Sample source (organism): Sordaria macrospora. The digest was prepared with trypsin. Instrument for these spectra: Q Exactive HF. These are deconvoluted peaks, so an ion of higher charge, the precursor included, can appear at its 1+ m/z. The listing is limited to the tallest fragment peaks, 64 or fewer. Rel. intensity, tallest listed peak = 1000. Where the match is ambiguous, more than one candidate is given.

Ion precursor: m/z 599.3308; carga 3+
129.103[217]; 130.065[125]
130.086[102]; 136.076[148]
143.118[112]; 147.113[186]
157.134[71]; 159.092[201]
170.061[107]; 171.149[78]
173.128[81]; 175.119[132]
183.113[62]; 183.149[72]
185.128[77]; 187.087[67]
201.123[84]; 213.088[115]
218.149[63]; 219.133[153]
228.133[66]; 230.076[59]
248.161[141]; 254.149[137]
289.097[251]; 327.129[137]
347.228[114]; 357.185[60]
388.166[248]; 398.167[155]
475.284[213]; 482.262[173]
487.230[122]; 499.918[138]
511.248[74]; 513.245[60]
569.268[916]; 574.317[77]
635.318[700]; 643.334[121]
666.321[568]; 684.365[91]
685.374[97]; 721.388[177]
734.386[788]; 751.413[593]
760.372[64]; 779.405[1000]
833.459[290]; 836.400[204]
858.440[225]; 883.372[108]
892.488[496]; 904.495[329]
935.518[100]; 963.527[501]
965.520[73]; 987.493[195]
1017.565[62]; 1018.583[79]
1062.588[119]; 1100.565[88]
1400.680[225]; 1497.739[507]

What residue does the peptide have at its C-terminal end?
That is lysine (K).

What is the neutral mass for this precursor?
The expression (m/z − 1.00728) × 3 evaluates to 1794.971 Da.

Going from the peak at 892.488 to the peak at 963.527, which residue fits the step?
A residue mass of 71.037, that of alanine (A), matches the observed gap of 71.039.

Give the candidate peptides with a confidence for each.
* AERPDPILAVVC(+57.02)GAVTK [0.99]

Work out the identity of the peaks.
{"y1": 147.113, "y2": 248.161, "y3": 347.228, "y5": 475.284, "y6": 635.318, "y7": 734.386, "y8": 833.459, "y9": 904.495, "b3": 357.185, "b5": 569.268, "b6": 666.321, "b7": 779.405, "b8": 892.488, "b9": 963.527, "b9++": 482.262, "b10": 1062.588, "y1-H2O": 129.103, "y1-NH3": 130.086, "y4-NH3++": 201.123, "a7": 751.413, "LA-CO internal": 157.134, "LA internal": 185.128, "PD internal": 213.088, "GAV internal": 228.133, "C(+57.02)GA internal": 289.097, "VC(+57.02)GA internal": 388.166}

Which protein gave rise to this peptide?
Biotin carboxylase (SMACR_09567, A0A8S8ZG96), residues 564 to 580.

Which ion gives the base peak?
The ion b7 gives the peak at m/z 779.405; it corresponds to the first 7 residues (AERPDPI), charge 1+.

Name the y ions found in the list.
y1, y2, y3, y5, y6, y7, y8 and y9.